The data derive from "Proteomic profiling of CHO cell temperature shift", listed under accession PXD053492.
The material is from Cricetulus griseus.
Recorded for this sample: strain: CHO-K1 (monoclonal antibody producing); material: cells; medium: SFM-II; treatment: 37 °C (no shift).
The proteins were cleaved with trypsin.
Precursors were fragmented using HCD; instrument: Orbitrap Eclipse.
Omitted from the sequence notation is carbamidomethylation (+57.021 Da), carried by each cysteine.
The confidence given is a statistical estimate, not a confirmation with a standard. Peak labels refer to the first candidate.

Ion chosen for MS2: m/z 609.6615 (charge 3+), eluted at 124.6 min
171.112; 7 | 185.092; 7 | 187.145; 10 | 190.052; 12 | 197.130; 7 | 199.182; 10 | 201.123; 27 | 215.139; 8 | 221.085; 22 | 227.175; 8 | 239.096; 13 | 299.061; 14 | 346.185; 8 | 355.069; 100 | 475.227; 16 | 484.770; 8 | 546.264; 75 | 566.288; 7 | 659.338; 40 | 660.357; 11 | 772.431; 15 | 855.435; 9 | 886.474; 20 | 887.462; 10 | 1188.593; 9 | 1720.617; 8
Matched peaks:
m/z 185.092: internal-SP
m/z 187.145: internal-LT-CO
m/z 197.130: internal-LT-H2O
m/z 199.182: internal-LL-CO
m/z 201.123: b2
m/z 215.139: internal-LT
m/z 227.175: internal-LL
m/z 346.185: y3
m/z 475.227: y4
m/z 546.264: y5
m/z 772.431: y7
m/z 886.474: y8
Best match: LSPLTANLMNLLAENGR
How sure: highly likely, 90%
Could also be: none close
Modified residues: none; Molecular formula: C78H135N23O25S; Calculated mass: 1825.9720 Da; Explained intensity: 44%; Cleavages seen: 6 of 16; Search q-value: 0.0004; Observed mass: 1825.963 Da; Residues the ladder does not order: L1-S2, P3-M9, N15-R17